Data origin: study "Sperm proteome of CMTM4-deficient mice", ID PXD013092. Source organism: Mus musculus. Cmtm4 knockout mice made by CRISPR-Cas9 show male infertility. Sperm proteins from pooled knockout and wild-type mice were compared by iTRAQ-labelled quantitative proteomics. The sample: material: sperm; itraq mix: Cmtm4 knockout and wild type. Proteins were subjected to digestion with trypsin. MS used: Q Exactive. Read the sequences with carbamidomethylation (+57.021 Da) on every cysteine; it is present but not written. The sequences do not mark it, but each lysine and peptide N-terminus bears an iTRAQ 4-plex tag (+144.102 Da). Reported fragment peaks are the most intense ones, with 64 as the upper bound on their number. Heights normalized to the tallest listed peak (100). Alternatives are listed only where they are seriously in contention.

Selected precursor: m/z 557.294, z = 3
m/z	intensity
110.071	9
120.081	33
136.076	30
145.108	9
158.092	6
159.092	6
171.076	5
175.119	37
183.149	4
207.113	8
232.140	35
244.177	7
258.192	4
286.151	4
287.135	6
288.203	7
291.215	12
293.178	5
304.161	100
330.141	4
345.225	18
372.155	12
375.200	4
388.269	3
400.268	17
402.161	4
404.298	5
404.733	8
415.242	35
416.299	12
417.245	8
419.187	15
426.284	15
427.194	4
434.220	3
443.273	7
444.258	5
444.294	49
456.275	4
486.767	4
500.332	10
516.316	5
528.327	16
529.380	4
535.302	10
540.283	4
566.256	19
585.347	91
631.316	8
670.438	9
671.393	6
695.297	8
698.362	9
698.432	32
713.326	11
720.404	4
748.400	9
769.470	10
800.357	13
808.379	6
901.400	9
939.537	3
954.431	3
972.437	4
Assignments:
ion	m/z
y_1	175.12
y_2	304.16
y_3	419.19
y_4	566.26
y_5	713.33
y_6	800.36
y_7	901.40
y_8	972.44
b_1	244.18
b_3	415.24
b_4	528.33
b_5	585.35
b_6	698.43
b_7	769.47
y_1-17	158.09
y_2-18	286.15
y_2-17	287.14
y_3-17	402.16
y_8-18	954.43
b_9-18	939.54
a_4	500.33
a_6	670.44
Imm-F	120.08
whole tag	145.11
Match: VGNLGLATSFFN(deam)ER [secure, 99%]
Chemical formula: C72[13C]3H116N19[15N]O23
Calculated mass: 1668.8593 Da
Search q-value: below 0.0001
Observed mass: 1668.860 Da
Order not shown by the fragments: G2-N3